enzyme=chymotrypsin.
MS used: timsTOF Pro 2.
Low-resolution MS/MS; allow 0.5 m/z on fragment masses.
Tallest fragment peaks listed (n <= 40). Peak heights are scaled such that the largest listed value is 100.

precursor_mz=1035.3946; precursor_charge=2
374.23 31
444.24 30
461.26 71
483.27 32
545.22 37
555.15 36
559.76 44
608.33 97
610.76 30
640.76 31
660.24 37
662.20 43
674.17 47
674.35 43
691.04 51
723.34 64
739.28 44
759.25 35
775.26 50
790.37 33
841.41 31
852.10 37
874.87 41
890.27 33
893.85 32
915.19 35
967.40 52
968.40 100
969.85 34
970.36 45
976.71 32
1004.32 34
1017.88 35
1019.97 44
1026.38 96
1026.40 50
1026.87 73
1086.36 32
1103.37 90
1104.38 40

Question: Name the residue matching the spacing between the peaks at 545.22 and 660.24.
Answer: The peaks are 115.02 apart, matching aspartate (D) with residue mass 115.03.

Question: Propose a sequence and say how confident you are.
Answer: EDNWDDDNVEDDFSNQL
Confidence: confident, 99%

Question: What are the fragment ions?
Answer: y3 = 374.23, y4 = 461.26, b4 = 545.22, y5 = 608.33, b5 = 660.24, y6 = 723.34, b6 = 775.26, b7 = 890.27, y8 = 967.40, b8 = 1004.32, precursor-H2O++ = 1026.38, b9 = 1103.37, b9 13C = 1104.38

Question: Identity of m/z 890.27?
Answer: At m/z 890.27 the ion is b7, which denotes the first 7 residues (EDNWDDD), charge 1+.

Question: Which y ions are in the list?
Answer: y3, y4, y5, y6 and y8.

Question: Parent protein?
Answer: 26S proteasome complex subunit SEM1 (SEM1, P60896), residues 40 to 56.